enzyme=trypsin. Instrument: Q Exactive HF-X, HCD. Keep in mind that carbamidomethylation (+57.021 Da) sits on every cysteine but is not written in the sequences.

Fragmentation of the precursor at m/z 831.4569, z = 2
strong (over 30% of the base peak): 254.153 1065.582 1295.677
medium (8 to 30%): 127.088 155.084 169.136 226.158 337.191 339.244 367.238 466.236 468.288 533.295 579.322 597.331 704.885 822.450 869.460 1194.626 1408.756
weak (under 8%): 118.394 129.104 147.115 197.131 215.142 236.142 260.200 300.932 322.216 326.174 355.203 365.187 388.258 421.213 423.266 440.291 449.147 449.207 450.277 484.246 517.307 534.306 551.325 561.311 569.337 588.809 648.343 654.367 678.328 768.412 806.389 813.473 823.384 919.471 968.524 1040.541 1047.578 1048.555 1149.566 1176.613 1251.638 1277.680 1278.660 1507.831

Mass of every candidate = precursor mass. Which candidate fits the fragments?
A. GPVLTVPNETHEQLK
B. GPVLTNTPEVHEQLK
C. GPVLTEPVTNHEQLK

C, GPVLTEPVTNHEQLK. b and y ions that find a matching peak: 15 for A, 15 for B and 21 for C.

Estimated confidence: near certain
Matched peaks: 147.12 y1; 260.20 y2; 388.26 y3; 517.31 y4; 654.37 y5; 768.41 y6; 869.46 y7; 968.52 y8; 1065.58 y9; 533.30 y9^2; 1194.63 y10; 1295.68 y11; 648.34 y11^2; 1408.76 y12; 704.89 y12^2; 1507.83 y13; 155.08 b2; 254.15 b3; 367.24 b4; 468.29 b5; 597.33 b6; 129.10 y1-18; 1047.58 y9-18; 1048.56 y9-17; 1176.61 y10-18; 588.81 y10-18^2; 1278.66 y11-17; 236.14 b3-18; 450.28 b5-18; 579.32 b6-18; 127.09 a2; 226.16 a3; 339.24 a4; 440.29 a5; 569.34 a6; 822.45 precursor-18^2; 169.14 int(PV-28); 197.13 int(PV); 215.14 int(LT); 326.17 int(EPV); 678.33 int(PVTNHE)